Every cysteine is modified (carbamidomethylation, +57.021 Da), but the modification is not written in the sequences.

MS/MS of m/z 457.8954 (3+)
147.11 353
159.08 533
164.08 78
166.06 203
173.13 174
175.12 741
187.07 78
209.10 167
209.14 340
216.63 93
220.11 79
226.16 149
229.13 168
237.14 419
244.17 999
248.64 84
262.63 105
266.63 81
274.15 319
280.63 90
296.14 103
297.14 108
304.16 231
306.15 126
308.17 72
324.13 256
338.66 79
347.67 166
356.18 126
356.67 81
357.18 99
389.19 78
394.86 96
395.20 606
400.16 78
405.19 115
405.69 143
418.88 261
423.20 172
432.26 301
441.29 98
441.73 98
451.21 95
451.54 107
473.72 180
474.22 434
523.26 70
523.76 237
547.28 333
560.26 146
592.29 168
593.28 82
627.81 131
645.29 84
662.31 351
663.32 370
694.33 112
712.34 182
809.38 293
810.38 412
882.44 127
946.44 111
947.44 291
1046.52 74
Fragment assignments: 147.11: y1, 244.17: y2, 262.63: b4²⁺, 306.15: b5²⁺, 712.34: b6, 356.67: b6²⁺, 882.44: b8, 441.73: b8²⁺, 226.16: y2-H2O, 593.28: b5-H2O, 297.14: b5-H2O²⁺, 694.33: b6-H2O, 347.67: b6-H2O²⁺
What it could be:
1) TRHESTLGMDPK - 0.99
Modifications: none | Theoretical neutral mass: 1370.6612 Da | Error: +2.3 ppm | Matched intensity: 20% | Bond coverage: 6 of 11 | Protein: 60S ribosomal protein L29 (RpL29, Q5UAQ9) | Position in protein: 27-38 | Protein's organism: Bombyx mori | Observed mass: 1370.664 Da

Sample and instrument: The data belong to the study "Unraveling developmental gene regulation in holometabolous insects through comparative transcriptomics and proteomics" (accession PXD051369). Species sampled: Bombyx mori. Conditions of this sample: material: whole animal; time: pupa, day 3 post-pupation; stage: pupa. Proteins were digested with trypsin. MS2 spectra: HCD, acquired on Orbitrap Exploris 480.